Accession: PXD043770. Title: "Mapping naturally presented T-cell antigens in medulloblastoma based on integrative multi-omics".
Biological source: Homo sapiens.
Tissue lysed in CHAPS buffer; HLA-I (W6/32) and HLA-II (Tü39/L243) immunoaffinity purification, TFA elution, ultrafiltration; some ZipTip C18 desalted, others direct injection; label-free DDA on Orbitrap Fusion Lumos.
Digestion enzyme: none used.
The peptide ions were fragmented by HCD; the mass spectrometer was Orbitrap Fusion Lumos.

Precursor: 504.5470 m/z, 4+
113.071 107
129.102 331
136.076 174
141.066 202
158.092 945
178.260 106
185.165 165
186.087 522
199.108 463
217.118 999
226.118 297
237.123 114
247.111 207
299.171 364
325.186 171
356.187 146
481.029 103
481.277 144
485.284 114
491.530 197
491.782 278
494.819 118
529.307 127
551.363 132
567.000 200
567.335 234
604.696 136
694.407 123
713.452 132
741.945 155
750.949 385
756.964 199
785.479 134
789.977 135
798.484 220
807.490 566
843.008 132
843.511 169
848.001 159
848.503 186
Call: NALLVRYTKKVPQVSTPT, 60% / another sequence or form, 40%
Measured neutral mass: 2014.159 Da
Peak assignments: 217.118 -> y2+, 186.087 -> b2+, 299.171 -> b3+, 199.108 -> y2-H2O+, 158.092 -> a2+, 325.186 -> VPQ internal, 136.076 -> imm Y